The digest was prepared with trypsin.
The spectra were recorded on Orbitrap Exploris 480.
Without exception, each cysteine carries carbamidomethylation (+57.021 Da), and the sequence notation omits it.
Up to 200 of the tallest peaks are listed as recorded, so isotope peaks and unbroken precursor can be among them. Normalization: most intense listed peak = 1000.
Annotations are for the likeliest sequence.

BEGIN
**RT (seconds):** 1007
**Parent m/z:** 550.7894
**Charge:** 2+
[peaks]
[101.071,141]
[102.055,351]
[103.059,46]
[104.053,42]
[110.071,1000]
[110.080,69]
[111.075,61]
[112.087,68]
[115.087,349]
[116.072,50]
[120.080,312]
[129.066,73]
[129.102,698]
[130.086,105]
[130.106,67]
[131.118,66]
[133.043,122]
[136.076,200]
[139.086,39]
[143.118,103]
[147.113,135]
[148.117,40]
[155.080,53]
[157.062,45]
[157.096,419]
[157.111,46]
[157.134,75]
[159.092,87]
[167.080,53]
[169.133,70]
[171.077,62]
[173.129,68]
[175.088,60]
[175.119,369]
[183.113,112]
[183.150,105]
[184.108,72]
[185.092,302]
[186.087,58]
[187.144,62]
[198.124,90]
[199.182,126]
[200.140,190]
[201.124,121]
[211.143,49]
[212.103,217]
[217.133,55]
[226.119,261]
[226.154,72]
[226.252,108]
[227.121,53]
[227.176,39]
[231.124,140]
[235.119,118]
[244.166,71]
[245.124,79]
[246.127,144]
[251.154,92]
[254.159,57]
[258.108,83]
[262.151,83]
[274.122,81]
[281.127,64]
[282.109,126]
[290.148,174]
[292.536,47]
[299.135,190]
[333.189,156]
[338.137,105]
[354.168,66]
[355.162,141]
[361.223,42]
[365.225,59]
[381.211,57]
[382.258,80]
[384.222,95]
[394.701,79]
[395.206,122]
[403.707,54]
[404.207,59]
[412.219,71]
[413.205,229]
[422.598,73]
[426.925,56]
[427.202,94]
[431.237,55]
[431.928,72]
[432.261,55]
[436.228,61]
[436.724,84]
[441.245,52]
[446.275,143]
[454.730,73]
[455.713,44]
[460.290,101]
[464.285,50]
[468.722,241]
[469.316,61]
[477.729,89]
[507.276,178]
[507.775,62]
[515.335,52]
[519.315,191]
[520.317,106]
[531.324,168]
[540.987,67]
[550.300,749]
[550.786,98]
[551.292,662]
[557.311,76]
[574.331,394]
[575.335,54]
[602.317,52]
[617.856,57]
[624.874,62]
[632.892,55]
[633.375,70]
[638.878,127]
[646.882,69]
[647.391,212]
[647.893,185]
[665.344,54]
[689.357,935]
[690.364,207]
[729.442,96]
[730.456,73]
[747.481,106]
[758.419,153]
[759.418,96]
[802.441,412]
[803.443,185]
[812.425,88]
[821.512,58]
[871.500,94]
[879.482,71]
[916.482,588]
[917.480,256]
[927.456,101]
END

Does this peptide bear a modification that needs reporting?
Nope.

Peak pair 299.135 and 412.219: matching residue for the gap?
The spacing of 113.084 matches leucine or isoleucine (L/I), whose residue mass is 113.084.

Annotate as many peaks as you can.
175.119 y1, 262.151 y2, 333.189 y3, 446.275 y4, 574.331 y5, 689.357 y6, 802.441 y7, 916.482 y8, 507.276 y9++, 185.092 b2, 299.135 b3, 412.219 b4, 245.124 y2-NH3, 167.080 b2-H2O, 281.127 b3-H2O, 282.109 b3-NH3, 157.096 a2, 384.222 a4, 550.786 precursor++, 101.071 imm. Q, 112.087 imm. R-NH3, 507.775 y9++ iso1, 575.335 y5 iso1, 690.364 y6 iso1, 803.443 y7 iso1, 917.480 y8 iso1

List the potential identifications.
SPNIDQLASR
Est. probability: 99%
Lower-ranked matches: none

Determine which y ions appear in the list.
y1, y2, y3, y4, y5, y6, y7, y8 and y9.

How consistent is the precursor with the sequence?
The theoretical value, m/z 550.7884, yields a relative error of +1.9 ppm.

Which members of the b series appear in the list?
b2, b3 and b4.